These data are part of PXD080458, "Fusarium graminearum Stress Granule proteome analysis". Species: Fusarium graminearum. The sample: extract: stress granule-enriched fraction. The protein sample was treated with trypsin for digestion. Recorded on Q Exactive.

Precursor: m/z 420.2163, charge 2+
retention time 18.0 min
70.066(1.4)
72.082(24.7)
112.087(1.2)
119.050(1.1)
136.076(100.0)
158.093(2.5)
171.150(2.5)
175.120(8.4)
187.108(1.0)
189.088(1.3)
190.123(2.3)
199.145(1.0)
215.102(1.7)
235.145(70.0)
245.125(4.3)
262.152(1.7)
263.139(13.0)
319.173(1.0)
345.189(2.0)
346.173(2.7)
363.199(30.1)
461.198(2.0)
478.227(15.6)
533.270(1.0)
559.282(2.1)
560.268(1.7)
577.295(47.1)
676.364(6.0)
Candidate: YVVDTSR (prob. 0.99)
PTMs: none | Theoretical neutral mass: 838.4185 Da | Precursor mass error: -0.5 ppm | Intensity explained: 97% | Backbone bonds with an ion: 6 of 6 | Precursor neutral mass: 838.418 Da
Interpreted peaks:
mz,ion
72.08,V immonium
112.09,R-NH3 immonium
136.08,Y immonium
158.09,y1-NH3
171.15,int VV-CO
175.12,y1
187.11,int VD-CO
189.09,int TS
199.15,int VV
215.10,int VD
235.15,a2
262.15,y2
263.14,b2
345.19,y3-H2O
346.17,y3-NH3
363.20,y3
461.20,y4-NH3
478.23,y4
559.28,y5-H2O
560.27,b5-H2O
577.30,y5
676.36,y6